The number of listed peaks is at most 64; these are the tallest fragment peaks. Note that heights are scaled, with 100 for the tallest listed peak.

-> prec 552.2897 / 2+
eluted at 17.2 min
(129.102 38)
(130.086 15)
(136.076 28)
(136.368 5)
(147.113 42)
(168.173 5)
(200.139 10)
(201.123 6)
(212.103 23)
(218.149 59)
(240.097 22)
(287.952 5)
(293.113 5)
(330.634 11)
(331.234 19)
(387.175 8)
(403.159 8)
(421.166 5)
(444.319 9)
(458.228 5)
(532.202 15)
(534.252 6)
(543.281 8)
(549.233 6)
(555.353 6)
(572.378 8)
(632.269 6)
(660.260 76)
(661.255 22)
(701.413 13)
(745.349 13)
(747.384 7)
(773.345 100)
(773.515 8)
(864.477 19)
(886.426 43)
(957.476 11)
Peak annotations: 147.113 (y1), 331.234 (y3), 444.319 (y4), 572.378 (y6), 701.413 (y7), 403.159 (b4), 532.202 (b5), 660.260 (b7), 773.345 (b8), 957.476 (b10), 129.102 (y1-H2O), 130.086 (y1-NH3), 555.353 (y6-NH3), 632.269 (a7), 745.349 (a8), 543.281 (precursor-H2O²⁺)
Leading candidate: AMEAEAGLALK [probable]
Modifications: none | Theoretical neutral mass: 1102.5692 Da | Share of listed intensity explained: 56% | Backbone bonds with an ion: 5 of 10 | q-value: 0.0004 | Species: Eubacterium maltosivorans | Neutral mass: 1102.565 Da | Order not fixed by the main ion series: A1-A4, A6-G7, A9-L10

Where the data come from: Sample species: Eubacterium maltosivorans. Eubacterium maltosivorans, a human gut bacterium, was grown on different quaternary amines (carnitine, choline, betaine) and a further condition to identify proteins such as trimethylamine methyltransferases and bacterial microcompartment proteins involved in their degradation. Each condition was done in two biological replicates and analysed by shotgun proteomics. The sample: material: cells; medium: basal medium with 2.5 g/L peptone and 2.5 g/L yeast extract; treatment: betaine; dose: 20 mM; time: late exponential phase. Enzyme: trypsin. Run on Orbitrap Exploris 480, fragmented with HCD.